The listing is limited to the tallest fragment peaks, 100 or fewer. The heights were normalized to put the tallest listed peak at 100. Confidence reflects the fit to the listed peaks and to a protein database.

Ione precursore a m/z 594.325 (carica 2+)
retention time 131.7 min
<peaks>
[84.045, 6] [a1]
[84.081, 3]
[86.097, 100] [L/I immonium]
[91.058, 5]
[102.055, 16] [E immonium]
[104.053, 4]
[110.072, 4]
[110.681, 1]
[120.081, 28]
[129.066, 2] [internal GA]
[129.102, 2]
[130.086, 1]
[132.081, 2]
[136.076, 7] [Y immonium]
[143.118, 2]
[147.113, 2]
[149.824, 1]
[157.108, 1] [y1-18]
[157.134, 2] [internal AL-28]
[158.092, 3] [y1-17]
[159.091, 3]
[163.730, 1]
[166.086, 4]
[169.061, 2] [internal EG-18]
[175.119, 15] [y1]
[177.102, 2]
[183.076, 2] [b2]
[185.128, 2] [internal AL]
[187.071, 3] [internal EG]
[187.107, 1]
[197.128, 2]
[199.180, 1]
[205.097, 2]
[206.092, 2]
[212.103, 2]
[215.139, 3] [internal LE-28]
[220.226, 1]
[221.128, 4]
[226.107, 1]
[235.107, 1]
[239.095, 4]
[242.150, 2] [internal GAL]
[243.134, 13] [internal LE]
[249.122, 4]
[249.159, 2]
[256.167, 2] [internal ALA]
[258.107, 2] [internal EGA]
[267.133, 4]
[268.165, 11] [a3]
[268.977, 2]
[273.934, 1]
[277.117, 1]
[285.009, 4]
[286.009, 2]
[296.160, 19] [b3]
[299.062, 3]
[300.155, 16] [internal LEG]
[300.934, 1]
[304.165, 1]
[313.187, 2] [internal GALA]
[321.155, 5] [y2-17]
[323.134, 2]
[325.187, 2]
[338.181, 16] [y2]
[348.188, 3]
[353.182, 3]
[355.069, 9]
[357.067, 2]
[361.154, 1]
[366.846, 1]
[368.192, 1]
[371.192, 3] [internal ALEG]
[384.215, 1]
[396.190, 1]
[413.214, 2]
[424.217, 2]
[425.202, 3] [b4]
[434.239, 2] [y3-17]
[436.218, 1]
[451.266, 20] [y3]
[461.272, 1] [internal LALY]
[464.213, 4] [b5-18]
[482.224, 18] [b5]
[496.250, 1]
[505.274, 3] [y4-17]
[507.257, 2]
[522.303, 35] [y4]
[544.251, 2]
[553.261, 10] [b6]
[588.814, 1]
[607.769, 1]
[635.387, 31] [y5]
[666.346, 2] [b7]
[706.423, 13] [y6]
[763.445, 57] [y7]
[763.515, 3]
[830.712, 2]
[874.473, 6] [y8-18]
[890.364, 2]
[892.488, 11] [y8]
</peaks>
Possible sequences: {"[Gln->pyro-Glu]-QALEGALALYR": 0.99}
Matched intensity: 75%
Backbone bonds with an ion: 9 of 10
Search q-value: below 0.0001
Protein: Spectrin beta chain (sptbn2, A0A8C4DBY1)
Taxon: Dicentrarchus labrax
Observed mass: 1186.635 Da
Stretches of unproven order: Q1-A2

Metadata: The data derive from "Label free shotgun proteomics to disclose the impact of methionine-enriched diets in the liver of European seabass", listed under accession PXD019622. This one is from Dicentrarchus labrax. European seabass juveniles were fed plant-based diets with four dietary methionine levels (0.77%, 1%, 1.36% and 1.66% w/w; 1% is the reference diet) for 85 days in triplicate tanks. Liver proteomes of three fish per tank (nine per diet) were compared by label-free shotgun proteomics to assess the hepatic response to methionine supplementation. Sample conditions: material: liver; time: 85 days of feeding. Digestion: trypsin. Acquisition instrument: Q Exactive.